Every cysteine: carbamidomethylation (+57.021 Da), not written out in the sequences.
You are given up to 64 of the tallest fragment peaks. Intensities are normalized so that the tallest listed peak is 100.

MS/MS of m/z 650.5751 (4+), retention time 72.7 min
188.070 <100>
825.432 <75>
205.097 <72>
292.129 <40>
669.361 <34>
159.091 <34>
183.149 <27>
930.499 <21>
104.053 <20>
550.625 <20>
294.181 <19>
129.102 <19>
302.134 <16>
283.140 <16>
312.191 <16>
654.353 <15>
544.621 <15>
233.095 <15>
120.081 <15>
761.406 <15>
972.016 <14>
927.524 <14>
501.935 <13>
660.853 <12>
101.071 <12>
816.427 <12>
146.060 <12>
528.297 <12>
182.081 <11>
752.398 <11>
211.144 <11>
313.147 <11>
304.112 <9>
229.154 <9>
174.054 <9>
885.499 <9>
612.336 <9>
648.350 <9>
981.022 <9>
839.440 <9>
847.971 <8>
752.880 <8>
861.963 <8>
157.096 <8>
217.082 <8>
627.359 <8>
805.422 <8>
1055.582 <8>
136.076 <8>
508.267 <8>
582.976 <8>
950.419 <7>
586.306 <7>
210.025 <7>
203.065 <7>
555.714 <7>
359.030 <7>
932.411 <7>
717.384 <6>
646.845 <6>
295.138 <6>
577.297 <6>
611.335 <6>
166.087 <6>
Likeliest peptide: RPSEKESKLPANPSQPITMTDSW, high, 90%
Calculated mass: 2598.2748 Da; Mass error: -1.3 ppm; Explained intensity: 60%; Bond coverage: 10 of 22; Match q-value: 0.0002; Protein: Breakpoint cluster region protein (BCR, P11274); Observed mass: 2598.271 Da; Stretches of unproven order: R1-L9, P10-A11, P13-S14, M19-D21
Assigned peaks:
* 205.097 = y1 +W
* 292.129 = y2 +S
* 950.419 = y8
* 1055.582 = b9
* 528.297 = b9++
* 612.336 = b11++ +PA
* 669.361 = b12++ +N
* 761.406 = b14++ +PS
* 825.432 = b15++ +Q
* 550.625 = b15+++
* 582.976 = b16+++ +P
* 930.499 = b17++ +I
* 981.022 = b18++ +T
* 654.353 = b18+++
* 932.411 = y8-H2O
* 660.853 = b12-NH3++
* 752.398 = b14-H2O++
* 816.427 = b15-H2O++
* 972.016 = b18-H2O++
* 183.149 = internal LP-CO
* 203.065 = internal DS
* 211.144 = internal LP
* 217.082 = internal SE
* 233.095 = internal TM
* 283.140 = internal PAN
* 294.181 = internal PIT-H2O
* 304.112 = internal TDS
* 312.191 = internal PIT
* 101.071 = imm Q
* 104.053 = imm M
* 159.091 = imm W

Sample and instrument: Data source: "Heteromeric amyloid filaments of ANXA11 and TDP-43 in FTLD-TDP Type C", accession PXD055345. The analysed material came from Homo sapiens. Sample conditions: material: prefrontal cortex, sarkosyl-insoluble filament extract; clinical group: FTLD-TDP type C; extract: sarkosyl-insoluble, chymotrypsin digest; fraction: 4. The proteins had been digested by chymotrypsin. Instrument: Q Exactive Plus; fragmentation: HCD.